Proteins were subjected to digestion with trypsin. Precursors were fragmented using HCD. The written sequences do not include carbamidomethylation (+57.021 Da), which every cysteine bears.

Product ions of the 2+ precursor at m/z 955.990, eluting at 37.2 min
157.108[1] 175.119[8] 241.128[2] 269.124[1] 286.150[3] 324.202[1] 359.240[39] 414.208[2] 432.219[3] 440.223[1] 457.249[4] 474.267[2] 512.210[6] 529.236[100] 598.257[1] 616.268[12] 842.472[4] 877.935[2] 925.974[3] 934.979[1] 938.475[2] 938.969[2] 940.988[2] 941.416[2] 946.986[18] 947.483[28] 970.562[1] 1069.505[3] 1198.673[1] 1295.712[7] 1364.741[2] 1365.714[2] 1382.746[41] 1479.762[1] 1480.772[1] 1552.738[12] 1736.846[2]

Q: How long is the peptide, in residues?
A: Its length is 17 residues.

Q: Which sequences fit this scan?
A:
1. REQDSPPMKPSALDAIR [99%]

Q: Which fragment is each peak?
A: 175.119 = y1, 359.240 = y3, 474.267 = y4, 842.472 = y8, 970.562 = y9, 1198.673 = y11, 1295.712 = y12, 1382.746 = y13, 877.935 = y16 2+, 286.150 = b2, 414.208 = b3, 529.236 = b4, 616.268 = b5, 941.416 = b8, 1069.505 = b9, 1552.738 = b14, 1736.846 = b16, 157.108 = y1-H2O, 1364.741 = y13-H2O, 1365.714 = y13-NH3, 1479.762 = y14-H2O, 269.124 = b2-NH3, 512.210 = b4-NH3, 598.257 = b5-H2O, 946.986 = parent-H2O 2+, 947.483 = parent-NH3 2+, 1480.772 = y14-H2O iso1

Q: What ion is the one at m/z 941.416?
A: m/z 941.416 represents b8, namely the first 8 residues (REQDSPPM), charge 1+.

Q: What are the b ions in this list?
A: b2, b3, b4, b5, b8, b9, b14 and b16.

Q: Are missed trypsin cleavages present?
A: Yes; the enzyme missed 1, after R1.